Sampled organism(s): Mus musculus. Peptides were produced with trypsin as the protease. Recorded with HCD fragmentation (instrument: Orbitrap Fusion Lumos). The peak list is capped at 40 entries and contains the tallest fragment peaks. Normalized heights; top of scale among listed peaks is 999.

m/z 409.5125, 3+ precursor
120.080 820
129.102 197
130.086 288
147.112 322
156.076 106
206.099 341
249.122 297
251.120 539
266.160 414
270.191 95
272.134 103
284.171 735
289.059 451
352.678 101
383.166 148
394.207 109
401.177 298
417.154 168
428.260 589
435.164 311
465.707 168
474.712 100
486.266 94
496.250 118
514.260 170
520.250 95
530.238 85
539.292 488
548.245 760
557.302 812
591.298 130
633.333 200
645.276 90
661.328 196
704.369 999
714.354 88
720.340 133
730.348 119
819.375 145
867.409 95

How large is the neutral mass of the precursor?
1225.516 Da, where the mass equals 3 times (m/z − 1.00728).

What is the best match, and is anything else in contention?
MFEDRLC[+47.9847]HK, probability 0.90

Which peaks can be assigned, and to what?
147.112 (y1+); 284.171 (y2+); 435.164 (y3+); 548.245 (y4+); 352.678 (y5++); 819.375 (y6+); 474.712 (y7++); 129.102 (y1-H2O+); 130.086 (y1-NH3+); 266.160 (y2-H2O+); 417.154 (y3-H2O+); 530.238 (y4-H2O+); 465.707 (y7-H2O++); 251.120 (a2+); 383.166 (EDR-H2O internal); 401.177 (EDR internal); 514.260 (EDRL internal); 120.080 (imm F)

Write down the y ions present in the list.
y1, y2, y3, y4, y5, y6 and y7.

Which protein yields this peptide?
Glutathione S-transferase class-mu 26 kDa isozyme (P08515, Schistosoma japonicum), residues 132 to 140.

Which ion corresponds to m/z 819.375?
The peak at m/z 819.375 is assigned to y6+, which represents the last 6 residues (DRLCHK), charge 1+.